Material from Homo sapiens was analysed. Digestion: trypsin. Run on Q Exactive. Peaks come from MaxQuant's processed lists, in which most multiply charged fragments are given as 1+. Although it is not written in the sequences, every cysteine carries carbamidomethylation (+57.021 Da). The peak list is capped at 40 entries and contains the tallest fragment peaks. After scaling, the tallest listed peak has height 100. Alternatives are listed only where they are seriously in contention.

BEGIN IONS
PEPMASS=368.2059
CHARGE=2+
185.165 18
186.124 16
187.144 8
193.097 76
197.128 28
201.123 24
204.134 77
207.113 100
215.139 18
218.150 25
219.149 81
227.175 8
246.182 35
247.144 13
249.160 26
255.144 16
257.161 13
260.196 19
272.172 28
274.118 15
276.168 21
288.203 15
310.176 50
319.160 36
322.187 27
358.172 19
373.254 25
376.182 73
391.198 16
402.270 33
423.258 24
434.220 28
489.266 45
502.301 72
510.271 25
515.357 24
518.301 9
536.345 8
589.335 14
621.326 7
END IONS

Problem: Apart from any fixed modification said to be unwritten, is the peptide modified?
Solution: Yes. Reportable: deamidation on N5.

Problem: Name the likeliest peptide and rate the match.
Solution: FVIGN(deam)GK
Reliability: 0.98

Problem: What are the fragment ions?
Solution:
- y2, 204.134
- y3, 319.160
- y4, 376.182
- y5, 489.266
- b2, 247.144
- y2-H2O, 186.124
- y4-H2O, 358.172
- a2, 219.149

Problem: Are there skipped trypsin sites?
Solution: No missed sites.